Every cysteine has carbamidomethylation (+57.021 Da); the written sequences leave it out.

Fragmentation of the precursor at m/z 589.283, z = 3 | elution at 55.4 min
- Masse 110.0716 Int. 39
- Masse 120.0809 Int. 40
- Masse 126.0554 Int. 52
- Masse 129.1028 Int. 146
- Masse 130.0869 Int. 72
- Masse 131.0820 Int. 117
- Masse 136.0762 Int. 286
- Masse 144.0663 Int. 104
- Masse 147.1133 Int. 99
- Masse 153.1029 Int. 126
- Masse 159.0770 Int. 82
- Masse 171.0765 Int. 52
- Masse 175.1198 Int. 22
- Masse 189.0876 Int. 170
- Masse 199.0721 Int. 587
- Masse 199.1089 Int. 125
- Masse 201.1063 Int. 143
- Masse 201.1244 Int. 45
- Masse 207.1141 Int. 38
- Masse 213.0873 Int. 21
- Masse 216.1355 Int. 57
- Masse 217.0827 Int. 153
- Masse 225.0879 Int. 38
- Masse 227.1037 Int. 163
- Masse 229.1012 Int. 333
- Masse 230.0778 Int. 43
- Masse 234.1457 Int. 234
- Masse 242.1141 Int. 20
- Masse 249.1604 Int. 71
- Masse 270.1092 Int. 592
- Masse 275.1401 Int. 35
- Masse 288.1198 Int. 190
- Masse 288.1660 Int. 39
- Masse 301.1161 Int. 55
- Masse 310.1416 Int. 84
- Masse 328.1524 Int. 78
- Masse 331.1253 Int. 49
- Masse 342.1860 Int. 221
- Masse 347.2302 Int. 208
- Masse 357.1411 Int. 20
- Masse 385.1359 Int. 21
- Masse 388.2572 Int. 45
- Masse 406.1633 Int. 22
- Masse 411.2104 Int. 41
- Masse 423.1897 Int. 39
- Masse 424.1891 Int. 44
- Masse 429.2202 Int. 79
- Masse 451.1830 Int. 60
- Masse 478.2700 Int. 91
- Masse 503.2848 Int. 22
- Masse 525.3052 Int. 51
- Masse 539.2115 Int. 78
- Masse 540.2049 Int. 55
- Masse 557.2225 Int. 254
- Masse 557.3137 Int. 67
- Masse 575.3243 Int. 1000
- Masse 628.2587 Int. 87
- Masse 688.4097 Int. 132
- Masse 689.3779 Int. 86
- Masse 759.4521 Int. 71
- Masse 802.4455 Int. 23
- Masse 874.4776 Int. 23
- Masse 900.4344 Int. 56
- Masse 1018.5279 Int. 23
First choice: DTAYPETNDAIPMISK, high
Mods: none
Elemental formula: C76H120N18O28S
Explained intensity: 81%
Protein: Structural maintenance of chromosomes protein 3 (SMC3, Q9UQE7)
Taxon: Homo sapiens
Residues whose order the peaks leave open: D1-T2, P5-N8
Identified fragments:
- Masse 110.0716 Int. 39 = unassigned
- Masse 120.0809 Int. 40 = unassigned
- Masse 126.0554 Int. 52 = unassigned
- Masse 129.1028 Int. 146 = y1-H2O+
- Masse 130.0869 Int. 72 = y1-NH3+
- Masse 131.0820 Int. 117 = unassigned
- Masse 136.0762 Int. 286 = Y immonium
- Masse 144.0663 Int. 104 = unassigned
- Masse 147.1133 Int. 99 = y1+
- Masse 153.1029 Int. 126 = unassigned
- Masse 159.0770 Int. 82 = unassigned
- Masse 171.0765 Int. 52 = unassigned
- Masse 175.1198 Int. 22 = unassigned
- Masse 189.0876 Int. 170 = a2+
- Masse 199.0721 Int. 587 = b2-H2O+
- Masse 199.1089 Int. 125 = int PE-CO
- Masse 201.1063 Int. 143 = int PM-CO
- Masse 201.1244 Int. 45 = int IS
- Masse 207.1141 Int. 38 = unassigned
- Masse 213.0873 Int. 21 = unassigned
- Masse 216.1355 Int. 57 = y2-H2O+
- Masse 217.0827 Int. 153 = b2+
- Masse 225.0879 Int. 38 = unassigned
- Masse 227.1037 Int. 163 = int PE
- Masse 229.1012 Int. 333 = int PM
- Masse 230.0778 Int. 43 = int ND
- Masse 234.1457 Int. 234 = y2+
- Masse 242.1141 Int. 20 = unassigned
- Masse 249.1604 Int. 71 = unassigned
- Masse 270.1092 Int. 592 = b3-H2O+
- Masse 275.1401 Int. 35 = unassigned
- Masse 288.1198 Int. 190 = b3+
- Masse 288.1660 Int. 39 = y5++
- Masse 301.1161 Int. 55 = int NDA
- Masse 310.1416 Int. 84 = int PET-H2O
- Masse 328.1524 Int. 78 = int PET
- Masse 331.1253 Int. 49 = int TND
- Masse 342.1860 Int. 221 = int IPM
- Masse 347.2302 Int. 208 = y3+
- Masse 357.1411 Int. 20 = unassigned
- Masse 385.1359 Int. 21 = unassigned
- Masse 388.2572 Int. 45 = unassigned
- Masse 406.1633 Int. 22 = unassigned
- Masse 411.2104 Int. 41 = unassigned
- Masse 423.1897 Int. 39 = a4+
- Masse 424.1891 Int. 44 = unassigned
- Masse 429.2202 Int. 79 = int PMIS
- Masse 451.1830 Int. 60 = b4+
- Masse 478.2700 Int. 91 = y4+
- Masse 503.2848 Int. 22 = unassigned
- Masse 525.3052 Int. 51 = unassigned
- Masse 539.2115 Int. 78 = unassigned
- Masse 540.2049 Int. 55 = unassigned
- Masse 557.2225 Int. 254 = int PETND
- Masse 557.3137 Int. 67 = y5-H2O+
- Masse 575.3243 Int. 1000 = y5+
- Masse 628.2587 Int. 87 = int PETNDA
- Masse 688.4097 Int. 132 = y6+
- Masse 689.3779 Int. 86 = unassigned
- Masse 759.4521 Int. 71 = y7+
- Masse 802.4455 Int. 23 = unassigned
- Masse 874.4776 Int. 23 = y8+
- Masse 900.4344 Int. 56 = unassigned
- Masse 1018.5279 Int. 23 = unassigned

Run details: Organism: Homo sapiens. For digestion, trypsin was used. Fragmentation by HCD.